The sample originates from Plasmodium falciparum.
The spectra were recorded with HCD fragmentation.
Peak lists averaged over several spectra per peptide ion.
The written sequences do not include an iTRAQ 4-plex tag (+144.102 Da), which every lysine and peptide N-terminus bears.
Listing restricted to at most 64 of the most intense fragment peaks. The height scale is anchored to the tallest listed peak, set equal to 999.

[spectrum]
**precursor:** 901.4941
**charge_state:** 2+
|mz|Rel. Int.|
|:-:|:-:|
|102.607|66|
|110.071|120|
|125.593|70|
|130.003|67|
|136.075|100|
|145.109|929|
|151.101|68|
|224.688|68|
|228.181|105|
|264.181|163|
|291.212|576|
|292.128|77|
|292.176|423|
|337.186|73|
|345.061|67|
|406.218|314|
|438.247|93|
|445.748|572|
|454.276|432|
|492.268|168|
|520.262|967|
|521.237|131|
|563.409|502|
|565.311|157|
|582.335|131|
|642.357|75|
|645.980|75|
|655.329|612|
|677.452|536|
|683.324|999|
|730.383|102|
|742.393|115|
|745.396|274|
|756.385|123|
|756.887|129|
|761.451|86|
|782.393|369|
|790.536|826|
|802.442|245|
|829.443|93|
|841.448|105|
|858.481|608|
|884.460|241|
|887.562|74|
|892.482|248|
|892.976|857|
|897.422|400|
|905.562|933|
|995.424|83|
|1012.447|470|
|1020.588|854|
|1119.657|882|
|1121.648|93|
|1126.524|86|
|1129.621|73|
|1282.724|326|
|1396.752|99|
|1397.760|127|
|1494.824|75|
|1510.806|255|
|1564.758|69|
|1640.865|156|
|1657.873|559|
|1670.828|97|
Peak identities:
y1 291.212
y2 563.409
y3 677.452
y4 790.536
y5 905.562
y6 1020.588
y7 1119.657
y8 1282.724
y9 1396.752
y10 1510.806
b1 292.176
b2 406.218
b3 520.262
b4 683.324
b5 782.393
b6 897.422
b7 1012.447
b10^2 756.385
b7-NH3 995.424
a1 264.181
a3 492.268
a4 655.329
p-H2O^2 892.482
p-NH3^2 892.976
immonium Y 136.075
cleaved tag 145.109
b10^2 M+1 756.887
y9 M+1 1397.760
Ranked matches: {"FNNYVDDINKK": "99%"}
Mods: only the fixed ones
Elemental formula: C73[13C]9H128N19[15N]3O23
Monoisotopic mass: 1800.9736 Da
Explained intensity: 70%
Residues the ladder does not order: none